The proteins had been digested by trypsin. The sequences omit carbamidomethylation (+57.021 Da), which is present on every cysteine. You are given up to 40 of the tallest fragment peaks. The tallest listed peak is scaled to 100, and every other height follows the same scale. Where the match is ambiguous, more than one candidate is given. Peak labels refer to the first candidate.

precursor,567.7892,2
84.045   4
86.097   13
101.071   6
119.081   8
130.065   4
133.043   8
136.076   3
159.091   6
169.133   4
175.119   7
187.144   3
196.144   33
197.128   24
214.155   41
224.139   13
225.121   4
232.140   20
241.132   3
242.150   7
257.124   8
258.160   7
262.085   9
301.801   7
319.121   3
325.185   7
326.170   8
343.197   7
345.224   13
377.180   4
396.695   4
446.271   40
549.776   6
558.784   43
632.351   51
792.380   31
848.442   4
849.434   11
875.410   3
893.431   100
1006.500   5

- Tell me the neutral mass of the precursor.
  1133.564 Da, obtained as 2 × (m/z − 1.00728).

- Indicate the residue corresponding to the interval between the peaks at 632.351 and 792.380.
  The gap amounts to 160.029; the matching residue is cysteine (C) with carbamidomethylation at residue mass 160.031.

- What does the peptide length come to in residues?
  A total of 9 residues.

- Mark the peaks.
  175.119 -> y1 +R, 232.140 -> y2 +G, 345.224 -> y3 +L, 446.271 -> y4 +T, 632.351 -> y5 +W, 792.380 -> y6 +C, 396.695 -> y6 2+, 893.431 -> y7 +T, 242.150 -> b2 +QI, 343.197 -> b3 +T, 875.410 -> y7-H2O, 224.139 -> b2-H2O, 225.121 -> b2-NH3, 325.185 -> b3-H2O, 326.170 -> b3-NH3, 101.071 -> a1, 214.155 -> a2, 558.784 -> parent-H2O 2+, 262.085 -> int(TC), 84.045 -> immonium Q-NH3, 86.097 -> immonium L/I, 133.043 -> immonium C(cam), 159.091 -> immonium W

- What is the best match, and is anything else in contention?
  {"QITCWTLGR": 0.99}